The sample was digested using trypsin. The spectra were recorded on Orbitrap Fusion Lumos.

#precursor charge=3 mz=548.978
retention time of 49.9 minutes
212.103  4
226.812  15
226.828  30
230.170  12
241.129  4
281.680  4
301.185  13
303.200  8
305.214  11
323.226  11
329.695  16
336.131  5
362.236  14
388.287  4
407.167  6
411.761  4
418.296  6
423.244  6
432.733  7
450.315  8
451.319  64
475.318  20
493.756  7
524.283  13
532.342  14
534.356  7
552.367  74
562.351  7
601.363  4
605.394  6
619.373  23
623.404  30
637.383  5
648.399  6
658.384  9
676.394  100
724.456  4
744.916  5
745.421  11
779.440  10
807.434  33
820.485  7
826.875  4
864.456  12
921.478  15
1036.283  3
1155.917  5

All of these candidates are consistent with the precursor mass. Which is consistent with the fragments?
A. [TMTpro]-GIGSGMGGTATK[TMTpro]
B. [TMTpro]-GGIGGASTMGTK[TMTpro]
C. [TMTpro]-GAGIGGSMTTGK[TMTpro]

Choose A, [TMTpro]-GIGSGMGGTATK[TMTpro].

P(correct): 0.99
Peak identities:
| m/z | ion |
|---|---|
| 303.20 | y3-H2O^2 |
| 305.21 | intact tag |
| 362.24 | b1 |
| 451.32 | y1 |
| 475.32 | b2 |
| 532.34 | b3 |
| 534.36 | y2-H2O |
| 552.37 | y2 |
| 601.36 | b4-H2O |
| 605.39 | y3-H2O |
| 619.37 | b4 |
| 623.40 | y3 |
| 648.40 | a5 |
| 658.38 | b5-H2O |
| 676.39 | b5 |
| 724.46 | y4 |
| 779.44 | a6 |
| 807.43 | b6 |
| 820.49 | y6-H2O |
| 864.46 | b7 |
| 921.48 | b8 |